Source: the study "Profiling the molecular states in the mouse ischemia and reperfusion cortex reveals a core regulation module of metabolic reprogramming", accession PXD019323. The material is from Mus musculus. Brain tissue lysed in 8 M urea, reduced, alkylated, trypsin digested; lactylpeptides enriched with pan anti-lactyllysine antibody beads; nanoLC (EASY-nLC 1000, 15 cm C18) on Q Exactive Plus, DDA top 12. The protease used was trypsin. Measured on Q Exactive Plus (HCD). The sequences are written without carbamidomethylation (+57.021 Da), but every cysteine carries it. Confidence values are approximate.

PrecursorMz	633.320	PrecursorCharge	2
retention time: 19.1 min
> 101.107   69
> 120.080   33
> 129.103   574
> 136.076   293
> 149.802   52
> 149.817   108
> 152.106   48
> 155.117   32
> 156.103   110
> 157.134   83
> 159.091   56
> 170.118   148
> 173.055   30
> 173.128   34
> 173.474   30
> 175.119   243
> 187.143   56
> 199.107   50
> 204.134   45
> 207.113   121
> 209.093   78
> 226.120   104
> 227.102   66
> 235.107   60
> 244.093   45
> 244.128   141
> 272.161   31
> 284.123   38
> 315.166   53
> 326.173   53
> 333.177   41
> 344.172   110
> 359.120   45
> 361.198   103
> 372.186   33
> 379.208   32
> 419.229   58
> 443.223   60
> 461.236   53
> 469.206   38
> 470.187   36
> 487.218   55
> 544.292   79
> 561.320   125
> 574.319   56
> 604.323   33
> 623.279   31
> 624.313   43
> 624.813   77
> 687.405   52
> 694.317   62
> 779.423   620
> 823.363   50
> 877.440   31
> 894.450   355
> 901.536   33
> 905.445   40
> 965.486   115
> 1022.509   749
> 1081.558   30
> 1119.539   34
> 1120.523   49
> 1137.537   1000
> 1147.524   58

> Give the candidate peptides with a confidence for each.
KDGADFAK[Lactyl]WR
Match probability: 0.90

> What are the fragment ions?
a1 101.107; F immonium 120.080; W immonium 159.091; int(DG) 173.055; y1 175.119; b2-H2O 226.120; b2-NH3 227.102; b5-H2O++ 235.107; int(DGA) 244.093; b2 244.128; int(AK[Lactyl]) 272.161; b3-NH3 284.123; y2-NH3 344.172; int(DGAD) 359.120; y2 361.198; b4 372.186; int(FAK[Lactyl]) 419.229; b5-H2O 469.206; b5-NH3 470.187; b5 487.218; y3-NH3 544.292; y3 561.320; prec-H2O++ 624.313; prec-NH3++ 624.813; y5 779.423; a8 877.440; y6 894.450; b8 905.445; y7 965.486; y8 1022.509; y9-H2O 1119.539; y9-NH3 1120.523; y9 1137.537

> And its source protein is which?
Fructose-bisphosphate aldolase C (Aldoc, P05063), residues 140 to 149; the same sequence is also encoded elsewhere (other genes: 2).

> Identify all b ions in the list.
b2, b4, b5 and b8.

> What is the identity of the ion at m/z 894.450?
The signal at m/z 894.450 corresponds to y6, namely the last 6 residues (DFAKWR), charge 1+.